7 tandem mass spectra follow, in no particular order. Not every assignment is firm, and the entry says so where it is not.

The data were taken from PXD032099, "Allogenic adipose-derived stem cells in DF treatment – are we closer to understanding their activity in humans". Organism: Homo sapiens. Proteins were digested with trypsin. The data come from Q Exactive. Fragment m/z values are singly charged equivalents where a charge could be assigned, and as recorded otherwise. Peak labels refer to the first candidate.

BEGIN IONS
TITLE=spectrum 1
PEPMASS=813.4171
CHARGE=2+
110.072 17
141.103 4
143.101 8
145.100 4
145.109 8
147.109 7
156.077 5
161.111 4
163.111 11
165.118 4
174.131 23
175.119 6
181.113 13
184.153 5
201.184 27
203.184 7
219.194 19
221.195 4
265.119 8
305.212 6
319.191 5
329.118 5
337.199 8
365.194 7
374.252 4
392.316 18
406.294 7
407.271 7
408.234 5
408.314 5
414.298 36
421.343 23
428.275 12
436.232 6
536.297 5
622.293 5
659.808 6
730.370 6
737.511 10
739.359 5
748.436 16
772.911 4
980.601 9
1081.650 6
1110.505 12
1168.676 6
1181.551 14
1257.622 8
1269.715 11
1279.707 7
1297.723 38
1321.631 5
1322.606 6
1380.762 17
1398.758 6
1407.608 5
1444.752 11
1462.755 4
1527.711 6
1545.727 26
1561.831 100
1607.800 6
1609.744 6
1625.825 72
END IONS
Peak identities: 329.118 = y2, 737.511 = b1, 980.601 = b4, 1081.650 = b5, 1168.676 = b6, 1297.723 = b7, 1444.752 = b8, 265.119 = y2-64, 1279.707 = b7-18, 1380.762 = b8-64, 1625.825 = precursor, 305.212 = whole tag
Leading candidate: [+304.2054]-K[+304.2054]GGETSEM[+15.9949]Y, probability 70%

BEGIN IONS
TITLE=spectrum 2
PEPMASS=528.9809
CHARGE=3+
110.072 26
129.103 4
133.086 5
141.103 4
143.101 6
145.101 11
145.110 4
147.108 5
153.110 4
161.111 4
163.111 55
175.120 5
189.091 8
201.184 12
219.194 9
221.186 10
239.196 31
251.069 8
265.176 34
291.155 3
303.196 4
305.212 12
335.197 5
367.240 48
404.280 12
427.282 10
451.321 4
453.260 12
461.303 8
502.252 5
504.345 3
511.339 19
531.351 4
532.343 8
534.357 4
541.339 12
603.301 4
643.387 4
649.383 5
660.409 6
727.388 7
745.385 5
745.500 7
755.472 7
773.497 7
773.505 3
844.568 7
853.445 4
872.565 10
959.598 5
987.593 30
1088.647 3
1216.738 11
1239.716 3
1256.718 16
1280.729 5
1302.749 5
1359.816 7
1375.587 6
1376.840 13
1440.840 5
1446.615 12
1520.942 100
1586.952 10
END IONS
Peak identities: 451.321 = y1, 660.409 = b3, 773.497 = b4, 872.565 = b5, 987.593 = b6, 534.357 = y2-64, 649.383 = y3-64, 643.387 = b3-17, 745.500 = a4, 844.568 = a5, 959.598 = a6, 305.212 = whole tag
Leading candidate: [+304.2054]-RAQLVDM[+15.9949]K[+304.2054], probability 90%

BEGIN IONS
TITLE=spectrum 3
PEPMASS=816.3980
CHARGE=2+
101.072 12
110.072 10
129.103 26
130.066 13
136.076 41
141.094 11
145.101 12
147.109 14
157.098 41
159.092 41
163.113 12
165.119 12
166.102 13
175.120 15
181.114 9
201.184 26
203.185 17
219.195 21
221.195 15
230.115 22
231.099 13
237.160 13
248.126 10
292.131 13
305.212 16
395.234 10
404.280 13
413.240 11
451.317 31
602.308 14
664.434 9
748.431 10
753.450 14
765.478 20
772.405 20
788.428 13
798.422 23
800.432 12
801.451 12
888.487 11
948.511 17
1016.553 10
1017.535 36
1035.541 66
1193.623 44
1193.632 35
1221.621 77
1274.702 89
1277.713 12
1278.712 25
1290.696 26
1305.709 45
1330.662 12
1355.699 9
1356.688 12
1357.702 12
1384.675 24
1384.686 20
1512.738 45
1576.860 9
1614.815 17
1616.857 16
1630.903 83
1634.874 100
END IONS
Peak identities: 248.126 = y2, 748.431 = b4, 948.511 = b6, 1035.541 = b7, 1221.621 = b8, 1384.675 = b9, 1512.738 = b10, 230.115 = y2-18, 231.099 = y2-17, 801.451 = b5-18, 1017.535 = b7-18, 602.308 = b8-18^2, 1193.623 = a8, 1356.688 = a9, 101.072 = imm. Q, 136.076 = imm. Y, 159.092 = imm. W, 305.212 = whole tag, 1357.702 = a9 M+1
Leading candidate: [+304.2054]-SRAEAESWYQT, probability 99%

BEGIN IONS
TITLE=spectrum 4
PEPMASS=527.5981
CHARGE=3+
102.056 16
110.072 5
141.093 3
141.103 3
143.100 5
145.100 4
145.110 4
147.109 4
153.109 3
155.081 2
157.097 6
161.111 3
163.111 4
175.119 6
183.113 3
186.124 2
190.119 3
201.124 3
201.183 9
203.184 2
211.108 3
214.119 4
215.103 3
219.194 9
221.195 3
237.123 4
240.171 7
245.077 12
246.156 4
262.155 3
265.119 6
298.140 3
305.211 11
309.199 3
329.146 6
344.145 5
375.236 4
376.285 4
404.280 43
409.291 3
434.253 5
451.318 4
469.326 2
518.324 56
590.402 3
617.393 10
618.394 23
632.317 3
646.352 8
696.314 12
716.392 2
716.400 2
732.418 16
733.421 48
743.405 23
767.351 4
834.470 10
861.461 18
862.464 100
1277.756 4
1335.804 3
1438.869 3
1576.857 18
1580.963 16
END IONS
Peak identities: 175.119 = y1, 262.155 = y2, 375.236 = y3, 646.352 = y6, 743.405 = y7, 434.253 = b1, 696.314 = b3, 767.351 = b4, 237.123 = y4-17^2, 632.317 = b3-64, 102.056 = imm. E, 305.211 = whole tag
Leading candidate: [+304.2054]-EM[+15.9949]DAAPGVDLSR, probability 85%

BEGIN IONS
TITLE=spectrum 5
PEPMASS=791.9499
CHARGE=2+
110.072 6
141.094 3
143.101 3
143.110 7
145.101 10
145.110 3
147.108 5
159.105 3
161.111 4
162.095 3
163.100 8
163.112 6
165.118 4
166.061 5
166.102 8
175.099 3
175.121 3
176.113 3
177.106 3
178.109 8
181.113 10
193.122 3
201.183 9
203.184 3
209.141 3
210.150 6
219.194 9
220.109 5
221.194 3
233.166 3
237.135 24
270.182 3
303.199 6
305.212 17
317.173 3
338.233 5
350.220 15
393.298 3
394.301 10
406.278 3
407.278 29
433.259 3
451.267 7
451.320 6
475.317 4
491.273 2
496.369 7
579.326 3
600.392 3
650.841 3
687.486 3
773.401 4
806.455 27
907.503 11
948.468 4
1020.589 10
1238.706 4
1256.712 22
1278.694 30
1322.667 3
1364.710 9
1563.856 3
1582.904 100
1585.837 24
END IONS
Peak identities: 451.320 = y1, 491.273 = b2, 948.468 = b6, 1582.904 = precursor, 305.212 = whole tag
Leading candidate: [+304.2054]-ADDRADLAK[+304.2054], probability 25%

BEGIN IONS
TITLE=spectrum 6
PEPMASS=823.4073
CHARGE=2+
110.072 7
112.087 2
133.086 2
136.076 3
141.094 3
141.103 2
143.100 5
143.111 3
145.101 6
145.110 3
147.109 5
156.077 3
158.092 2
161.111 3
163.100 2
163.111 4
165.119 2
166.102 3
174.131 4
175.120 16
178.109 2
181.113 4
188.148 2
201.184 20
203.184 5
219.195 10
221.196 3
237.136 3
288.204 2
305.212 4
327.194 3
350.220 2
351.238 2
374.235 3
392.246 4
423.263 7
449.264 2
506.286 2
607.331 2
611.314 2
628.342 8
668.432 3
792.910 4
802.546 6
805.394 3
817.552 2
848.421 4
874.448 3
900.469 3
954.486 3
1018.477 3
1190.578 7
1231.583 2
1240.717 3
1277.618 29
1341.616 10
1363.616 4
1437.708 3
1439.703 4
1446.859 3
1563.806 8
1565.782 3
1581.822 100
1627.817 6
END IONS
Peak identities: 175.120 = y1, 628.342 = y6, 392.246 = b1, 449.264 = b2, 506.286 = b3, 607.331 = b4, 1018.477 = b7, 158.092 = y1-17, 611.314 = y6-17, 1190.578 = y12-64, 954.486 = b7-64, 112.087 = imm. R-17, 136.076 = imm. Y, 305.212 = whole tag
Leading candidate: [+304.2054]-SGGTTM[+15.9949]YPGIADR, probability 80%

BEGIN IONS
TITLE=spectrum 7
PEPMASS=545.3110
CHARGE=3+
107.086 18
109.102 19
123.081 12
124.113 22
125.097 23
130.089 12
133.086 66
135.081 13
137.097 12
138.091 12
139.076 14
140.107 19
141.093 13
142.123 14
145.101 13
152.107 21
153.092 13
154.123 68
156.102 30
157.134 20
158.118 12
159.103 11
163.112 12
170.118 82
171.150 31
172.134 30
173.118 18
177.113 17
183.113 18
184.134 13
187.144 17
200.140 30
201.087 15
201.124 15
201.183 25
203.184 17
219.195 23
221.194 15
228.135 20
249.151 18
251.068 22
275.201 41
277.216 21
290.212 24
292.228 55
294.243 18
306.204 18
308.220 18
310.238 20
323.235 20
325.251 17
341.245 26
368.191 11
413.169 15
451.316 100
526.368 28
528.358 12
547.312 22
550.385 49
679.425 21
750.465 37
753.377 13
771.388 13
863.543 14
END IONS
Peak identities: 451.316 = y1, 550.385 = y2, 679.425 = y3, 750.465 = y4, 863.543 = y5, 228.135 = b2, 771.388 = b7, 753.377 = b7-18, 200.140 = a2
Leading candidate: NLDLDSIIAEVK[+304.2054], probability 99%